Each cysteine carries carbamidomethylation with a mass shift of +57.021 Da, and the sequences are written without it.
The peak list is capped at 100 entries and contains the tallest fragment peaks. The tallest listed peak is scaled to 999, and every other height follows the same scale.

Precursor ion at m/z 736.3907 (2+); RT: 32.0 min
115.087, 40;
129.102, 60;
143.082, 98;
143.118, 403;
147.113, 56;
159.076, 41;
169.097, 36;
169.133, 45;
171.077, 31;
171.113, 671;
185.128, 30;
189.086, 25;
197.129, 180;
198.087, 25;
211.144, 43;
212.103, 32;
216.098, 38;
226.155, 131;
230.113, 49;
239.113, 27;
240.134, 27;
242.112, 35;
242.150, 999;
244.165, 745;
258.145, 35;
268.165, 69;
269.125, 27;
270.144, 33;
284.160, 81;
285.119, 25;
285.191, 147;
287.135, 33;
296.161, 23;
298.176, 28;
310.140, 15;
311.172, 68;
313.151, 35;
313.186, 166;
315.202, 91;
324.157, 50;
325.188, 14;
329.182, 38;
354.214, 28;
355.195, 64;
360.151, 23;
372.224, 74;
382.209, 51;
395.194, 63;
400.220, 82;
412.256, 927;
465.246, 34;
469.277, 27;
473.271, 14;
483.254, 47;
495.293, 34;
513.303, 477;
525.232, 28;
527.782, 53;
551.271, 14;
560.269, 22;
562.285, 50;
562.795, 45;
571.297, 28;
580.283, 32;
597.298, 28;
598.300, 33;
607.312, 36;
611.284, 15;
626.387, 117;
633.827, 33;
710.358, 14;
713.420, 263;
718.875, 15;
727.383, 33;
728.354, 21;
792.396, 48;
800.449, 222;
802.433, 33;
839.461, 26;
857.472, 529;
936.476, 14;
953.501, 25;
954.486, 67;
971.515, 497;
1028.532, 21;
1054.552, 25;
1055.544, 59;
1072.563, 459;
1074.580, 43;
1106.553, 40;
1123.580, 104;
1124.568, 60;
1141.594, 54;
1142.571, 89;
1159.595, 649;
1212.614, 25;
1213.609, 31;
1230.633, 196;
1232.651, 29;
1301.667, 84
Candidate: GLAASTNGSSITPAPK [0.99]
Modifications: none; Error: -0.7 ppm; Protein match: AT-rich interactive domain-containing protein 3A (ARID3A, Q99856); Protein positions: 381-396; Taxon: Homo sapiens
Annotation: int. AA-CO at 115.087, y1-H2O at 129.102, int. AA at 143.082, a2 at 143.118, y1 at 147.113, int. AS at 159.076, int. PA at 169.097, int. ST-H2O at 171.077, b2 at 171.113, int. LA at 185.128, int. ST at 189.086, int. TN-H2O at 198.087, int. AAS-H2O at 212.103, int. TN at 216.098, y2-H2O at 226.155, int. AAS at 230.113, b3 at 242.150, y2 at 244.165, int. TPA at 270.144, a4 at 285.191, y3-NH3 at 298.176, b4 at 313.186, y3 at 315.202, int. STNG at 360.151, a5 at 372.224, b5-H2O at 382.209, b5 at 400.220, y4 at 412.256, b6-H2O at 483.254, y5-H2O at 495.293, y5 at 513.303, y11-H2O++ at 527.782, y12-H2O++ at 571.297, b7-H2O at 597.298, y13-NH3++ at 607.312, y6 at 626.387, y7 at 713.420, precursor-H2O++ at 727.383, y8 at 800.449, y9-H2O at 839.461, y9 at 857.472, y10-H2O at 953.501, y10-NH3 at 954.486, y10 at 971.515, y11-H2O at 1054.552, y11-NH3 at 1055.544, y11 at 1072.563, y12-H2O at 1141.594, y12-NH3 at 1142.571, y12 at 1159.595, y13-H2O at 1212.614, y13-NH3 at 1213.609, y13 at 1230.633, y14 at 1301.667

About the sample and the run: Species of origin: Homo sapiens. The fragments were produced by HCD.